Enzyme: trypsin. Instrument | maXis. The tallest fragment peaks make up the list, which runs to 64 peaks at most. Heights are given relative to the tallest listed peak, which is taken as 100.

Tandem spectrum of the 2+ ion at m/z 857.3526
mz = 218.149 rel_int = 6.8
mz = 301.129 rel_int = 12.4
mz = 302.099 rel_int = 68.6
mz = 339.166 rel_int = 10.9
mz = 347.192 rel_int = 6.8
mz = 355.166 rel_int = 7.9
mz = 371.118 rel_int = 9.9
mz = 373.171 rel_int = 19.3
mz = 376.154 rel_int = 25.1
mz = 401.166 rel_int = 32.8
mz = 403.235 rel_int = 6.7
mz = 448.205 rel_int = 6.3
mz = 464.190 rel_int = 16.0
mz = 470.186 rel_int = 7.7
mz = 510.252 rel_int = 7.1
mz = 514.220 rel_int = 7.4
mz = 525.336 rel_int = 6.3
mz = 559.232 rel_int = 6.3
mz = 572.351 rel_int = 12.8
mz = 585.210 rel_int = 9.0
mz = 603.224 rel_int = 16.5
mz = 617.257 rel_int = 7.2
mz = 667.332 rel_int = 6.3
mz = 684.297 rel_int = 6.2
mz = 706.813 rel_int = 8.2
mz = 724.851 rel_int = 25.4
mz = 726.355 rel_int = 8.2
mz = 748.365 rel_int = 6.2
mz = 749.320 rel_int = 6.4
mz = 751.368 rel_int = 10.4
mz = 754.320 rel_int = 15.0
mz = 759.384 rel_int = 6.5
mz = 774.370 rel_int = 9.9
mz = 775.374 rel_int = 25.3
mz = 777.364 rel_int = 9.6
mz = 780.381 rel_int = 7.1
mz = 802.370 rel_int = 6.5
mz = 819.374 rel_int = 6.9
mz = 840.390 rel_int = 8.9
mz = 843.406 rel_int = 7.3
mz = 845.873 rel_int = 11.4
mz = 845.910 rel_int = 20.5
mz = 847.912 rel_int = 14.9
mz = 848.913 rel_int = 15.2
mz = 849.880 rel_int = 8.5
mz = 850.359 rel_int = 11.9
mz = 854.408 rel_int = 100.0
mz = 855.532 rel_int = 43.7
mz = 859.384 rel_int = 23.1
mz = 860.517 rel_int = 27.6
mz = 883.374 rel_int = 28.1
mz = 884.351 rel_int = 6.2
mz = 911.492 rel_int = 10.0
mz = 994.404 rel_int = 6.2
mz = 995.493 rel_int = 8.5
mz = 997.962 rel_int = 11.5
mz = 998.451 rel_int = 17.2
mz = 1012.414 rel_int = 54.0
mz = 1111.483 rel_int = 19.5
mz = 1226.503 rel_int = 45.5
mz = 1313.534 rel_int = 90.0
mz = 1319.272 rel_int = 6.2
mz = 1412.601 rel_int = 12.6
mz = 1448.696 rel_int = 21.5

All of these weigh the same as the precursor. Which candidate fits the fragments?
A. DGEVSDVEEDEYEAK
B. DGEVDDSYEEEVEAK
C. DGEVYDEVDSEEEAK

It is A, DGEVSDVEEDEYEAK. b and y ions matched to peaks: 14 for A, 7 for B and 7 for C.

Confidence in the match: 99%
Identified fragments: y(2) at 218.149, b(3) at 302.099, y(3) at 347.192, a(4) at 373.171, b(4) at 401.166, b(5)-H2O at 470.186, y(4) at 510.252, b(6)-H2O at 585.210, b(6) at 603.224, y(12)++ at 706.813, y(6) at 754.320, y(7) at 883.374, y(8)-H2O at 994.404, y(8) at 1012.414, y(9) at 1111.483, y(10) at 1226.503, y(11) at 1313.534, y(12) at 1412.601